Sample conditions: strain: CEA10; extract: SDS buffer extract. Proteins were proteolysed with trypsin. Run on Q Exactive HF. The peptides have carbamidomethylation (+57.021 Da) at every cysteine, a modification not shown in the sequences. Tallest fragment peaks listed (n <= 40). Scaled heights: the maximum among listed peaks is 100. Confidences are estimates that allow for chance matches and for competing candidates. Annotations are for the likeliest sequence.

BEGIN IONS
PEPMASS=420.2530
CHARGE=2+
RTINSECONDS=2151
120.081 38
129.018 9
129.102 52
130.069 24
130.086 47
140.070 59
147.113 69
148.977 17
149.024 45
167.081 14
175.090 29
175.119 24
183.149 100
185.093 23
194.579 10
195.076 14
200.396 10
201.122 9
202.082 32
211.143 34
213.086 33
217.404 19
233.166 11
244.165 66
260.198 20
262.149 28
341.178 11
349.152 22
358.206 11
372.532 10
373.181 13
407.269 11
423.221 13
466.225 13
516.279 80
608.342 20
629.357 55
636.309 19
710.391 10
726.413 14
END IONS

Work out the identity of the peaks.
147.113 (y1); 244.165 (y2); 358.206 (y3); 516.279 (y5); 629.357 (y6); 726.413 (y7); 211.143 (b2); 129.102 (y1-H2O); 130.086 (y1-NH3); 341.178 (y3-NH3); 183.149 (a2); 201.122 (IS internal)

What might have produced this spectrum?
LPISANPK (confidence 99%)

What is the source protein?
Alanine--tRNA ligase (ALA1, A0A9P8NAD5), residues 859 to 866.

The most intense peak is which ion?
The signal at m/z 183.149 is annotated a2: the first 2 residues (LP), charge 1+, minus CO.

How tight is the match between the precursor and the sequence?
m/z (calc) = 420.2529; error = +0.2 ppm.